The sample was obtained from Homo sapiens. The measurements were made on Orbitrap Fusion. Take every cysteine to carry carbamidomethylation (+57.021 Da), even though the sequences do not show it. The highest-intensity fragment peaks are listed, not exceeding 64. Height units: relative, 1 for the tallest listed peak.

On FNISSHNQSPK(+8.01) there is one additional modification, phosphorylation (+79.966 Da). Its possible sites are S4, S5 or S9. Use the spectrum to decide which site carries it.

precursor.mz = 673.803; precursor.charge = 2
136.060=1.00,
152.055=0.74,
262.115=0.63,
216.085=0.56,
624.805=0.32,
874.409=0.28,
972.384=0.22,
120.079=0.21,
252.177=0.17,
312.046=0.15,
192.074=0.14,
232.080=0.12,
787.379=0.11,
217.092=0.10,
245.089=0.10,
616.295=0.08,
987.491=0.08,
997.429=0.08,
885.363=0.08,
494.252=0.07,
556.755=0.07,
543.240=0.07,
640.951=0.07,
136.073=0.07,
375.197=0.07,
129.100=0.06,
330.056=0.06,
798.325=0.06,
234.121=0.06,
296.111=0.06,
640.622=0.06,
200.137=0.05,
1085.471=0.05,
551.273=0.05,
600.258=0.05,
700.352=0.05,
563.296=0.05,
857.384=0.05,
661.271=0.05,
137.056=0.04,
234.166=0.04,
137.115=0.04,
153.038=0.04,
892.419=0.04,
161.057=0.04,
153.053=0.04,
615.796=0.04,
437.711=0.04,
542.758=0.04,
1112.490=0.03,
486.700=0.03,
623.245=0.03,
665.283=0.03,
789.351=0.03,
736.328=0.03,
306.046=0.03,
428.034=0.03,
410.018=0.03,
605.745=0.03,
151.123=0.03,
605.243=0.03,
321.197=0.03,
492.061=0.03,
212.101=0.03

Site: S9. Peptide: FNISSHNQS(+79.97)PK(+8.01). For y5+ at 661.271 and y6+ at 798.325, S9 gives a match and placement on S5 gives none. Ion evidence (y5+ at 661.271, y6+ at 798.325 and y7+ at 885.363) fits S9, not S4.

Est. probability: 99%
Assigned peaks:
  120.079 immonium F
  137.115 y1-H2O+
  234.121 a2+
  234.166 y2-H2O+
  245.089 b2-NH3+
  252.177 y2+
  262.115 b2+
  321.197 y3-H3PO4+
  375.197 b3+
  437.711 y8-H3PO4++
  486.700 y8++
  494.252 y9-H3PO4++
  543.240 y9++
  551.273 y10-H3PO4++
  563.296 y5-H3PO4+
  600.258 y10++
  624.805 precursor-H3PO4++
  661.271 y5+
  665.283 precursor-NH3++
  700.352 y6-H3PO4+
  787.379 y7-H3PO4+
  798.325 y6+
  874.409 y8-H3PO4+
  885.363 y7+
  972.384 y8+
  987.491 y9-H3PO4+
  997.429 b9-H3PO4+
  1085.471 y9+